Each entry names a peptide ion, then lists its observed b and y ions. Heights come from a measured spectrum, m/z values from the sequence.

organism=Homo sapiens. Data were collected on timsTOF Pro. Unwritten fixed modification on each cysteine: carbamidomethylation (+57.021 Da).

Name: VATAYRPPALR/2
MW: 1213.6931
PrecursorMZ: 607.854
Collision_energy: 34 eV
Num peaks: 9
272.16 38 b(3)
456.29 59 y(4)
506.26 57 b(5)
553.35 100 y(5)
662.36 56 b(6)
709.45 35 y(6)
856.47 32 b(8)
927.50 28 b(9)
1040.59 22 b(10)

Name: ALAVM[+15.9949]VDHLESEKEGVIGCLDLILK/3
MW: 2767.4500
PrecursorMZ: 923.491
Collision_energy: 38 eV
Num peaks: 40
256.17 41 b(3)
260.20 60 y(2)
355.23 50 b(4)
373.28 42 y(3)
486.36 21 y(4)
502.27 32 b(5)
522.81 31 y(9)++
601.34 48 b(6)
601.39 62 y(5)
716.36 37 b(7)
720.36 64 b(13)++
729.42 46 y(13)++
784.88 47 b(14)++
793.94 55 y(14)++
813.40 96 b(15)++
837.46 40 y(15)++
853.42 38 b(8)
862.93 37 b(16)++
874.51 17 y(7)
901.98 57 y(16)++
919.47 18 b(17)++
931.53 100 y(8)
958.52 48 y(17)++
966.51 10 b(9)
1027.05 32 y(18)++
1044.61 22 y(9)
1084.54 51 b(20)++
1084.57 65 y(19)++
1095.55 35 b(10)
1134.10 33 y(20)++
1142.05 43 b(21)++
1143.68 9 y(10)
1182.58 27 b(11)
1198.60 31 b(22)++
1200.70 70 y(11)
1207.62 35 y(21)++
1257.15 38 y(22)++
1292.67 8 y(23)++
1311.62 28 b(12)
1329.74 9 y(12)

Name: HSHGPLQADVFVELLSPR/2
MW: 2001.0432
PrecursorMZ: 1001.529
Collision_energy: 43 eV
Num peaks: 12
359.20 76 y(3)
419.18 100 b(4)
472.29 98 y(4)
629.32 11 b(6)
757.37 27 b(7)
813.48 25 y(7)
828.41 65 b(8)
960.55 43 y(8)
1042.51 97 b(10)
1059.62 11 y(9)
1583.88 17 y(14)
1640.90 26 y(15)

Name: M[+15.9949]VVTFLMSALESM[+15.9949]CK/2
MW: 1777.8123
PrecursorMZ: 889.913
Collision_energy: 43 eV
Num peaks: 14
247.11 74 b(2)
346.18 95 b(3)
447.23 30 b(4)
541.21 24 y(4)
594.30 100 b(5)
670.25 35 y(5)
707.38 51 b(6)
783.34 28 y(6)
854.37 62 y(7)
941.41 22 y(8)
1072.45 64 y(9)
1109.57 29 b(10)
1185.53 50 y(10)
1532.72 12 y(13)

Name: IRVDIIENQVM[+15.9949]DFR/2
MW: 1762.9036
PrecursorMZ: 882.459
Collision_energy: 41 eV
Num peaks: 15
270.19 46 b(2)
322.19 100 y(2)
369.26 35 b(3)
437.21 36 y(3)
484.29 60 b(4)
584.25 11 y(4)
597.37 32 b(5)
710.46 21 b(6)
839.50 12 b(7)
925.42 22 y(7)
1081.60 16 b(9)
1167.55 23 y(9)
1180.67 13 b(10)
1280.63 7 y(10)
1442.73 17 b(12)

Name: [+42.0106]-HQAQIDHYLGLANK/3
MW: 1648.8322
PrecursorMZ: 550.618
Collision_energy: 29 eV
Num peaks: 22
261.16 43 y(2)
308.14 68 b(2)
332.19 55 y(3)
379.17 44 b(3)
436.70 96 b(7)++
445.28 100 y(4)
502.30 62 y(5)
507.23 43 b(4)
518.24 77 b(8)++
574.78 75 b(9)++
603.29 98 b(10)++
615.38 23 y(6)
620.32 14 b(5)
636.34 60 y(11)++
671.86 56 y(12)++
695.35 55 b(12)++
735.34 56 b(6)
735.89 44 y(13)++
778.45 19 y(7)
872.40 69 b(7)
915.50 51 y(8)
1205.57 10 b(10)

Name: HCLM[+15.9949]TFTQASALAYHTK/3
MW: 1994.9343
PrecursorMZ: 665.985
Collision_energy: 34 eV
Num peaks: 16
385.22 100 y(3)
402.22 93 y(7)++
411.18 85 b(3)
454.19 36 b(7)++
548.28 77 y(4)
558.22 56 b(4)
619.32 89 y(5)
659.26 14 b(5)
732.40 16 y(6)
803.44 71 y(7)
806.33 66 b(6)
806.37 67 b(14)++
890.47 99 y(8)
907.38 41 b(7)
961.51 53 y(9)
1035.44 14 b(8)

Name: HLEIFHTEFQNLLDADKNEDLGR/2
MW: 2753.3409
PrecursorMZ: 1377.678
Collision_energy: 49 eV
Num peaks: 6
493.28 100 b(4)
640.35 45 b(5)
777.40 17 b(6)
831.43 98 y(7)
1007.49 57 b(8)
1017.50 68 y(9)